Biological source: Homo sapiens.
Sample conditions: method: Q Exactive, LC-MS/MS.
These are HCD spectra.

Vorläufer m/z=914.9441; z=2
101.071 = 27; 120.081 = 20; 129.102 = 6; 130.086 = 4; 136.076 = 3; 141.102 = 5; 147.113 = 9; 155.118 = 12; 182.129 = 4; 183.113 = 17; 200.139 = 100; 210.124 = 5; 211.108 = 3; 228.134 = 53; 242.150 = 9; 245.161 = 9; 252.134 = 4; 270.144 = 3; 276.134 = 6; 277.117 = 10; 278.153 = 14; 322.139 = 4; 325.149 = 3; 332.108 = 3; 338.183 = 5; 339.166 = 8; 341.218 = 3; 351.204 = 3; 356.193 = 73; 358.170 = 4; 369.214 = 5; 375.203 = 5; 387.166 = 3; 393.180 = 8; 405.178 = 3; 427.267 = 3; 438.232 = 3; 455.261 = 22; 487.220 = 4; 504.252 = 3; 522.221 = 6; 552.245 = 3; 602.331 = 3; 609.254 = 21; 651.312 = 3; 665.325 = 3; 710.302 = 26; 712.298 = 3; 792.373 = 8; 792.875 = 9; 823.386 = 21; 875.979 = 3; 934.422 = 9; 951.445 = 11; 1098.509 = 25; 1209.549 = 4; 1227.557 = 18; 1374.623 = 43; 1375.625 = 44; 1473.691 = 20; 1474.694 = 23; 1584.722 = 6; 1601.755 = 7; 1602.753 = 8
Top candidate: NIQVFEFQLTSEDMK
Confidence: near certain, 99%
Next best: nothing close
Error: +1.3 ppm
Assigned peaks: 101.071 (imm Q), 120.081 (imm F), 129.102 (y1-18), 130.086 (y1-17), 147.113 (y1), 200.139 (a2), 210.124 (b2-18), 211.108 (b2-17), 228.134 (b2), 242.150 (internal IQ), 276.134 (internal FQ), 277.117 (internal FE), 278.153 (y2), 332.108 (internal SED), 338.183 (b3-18), 339.166 (b3-17), 341.218 (internal IQV), 356.193 (b3), 375.203 (internal QVF), 387.166 (internal EFQ-18), 393.180 (y3), 405.178 (internal EFQ), 427.267 (a4), 438.232 (b4-17), 455.261 (b4), 522.221 (y4), 552.245 (internal FEFQ), 602.331 (b5), 609.254 (y5), 710.302 (y6), 792.373 (y13-18^2), 792.875 (y13-18^2 13C), 823.386 (y7), 934.422 (y8-17), 951.445 (y8), 1098.509 (y9), 1209.549 (y10-18), 1227.557 (y10), 1374.623 (y11), 1375.625 (y11 13C), 1473.691 (y12), 1474.694 (y12 13C), 1584.722 (y13-17), 1601.755 (y13), 1602.753 (y13 13C)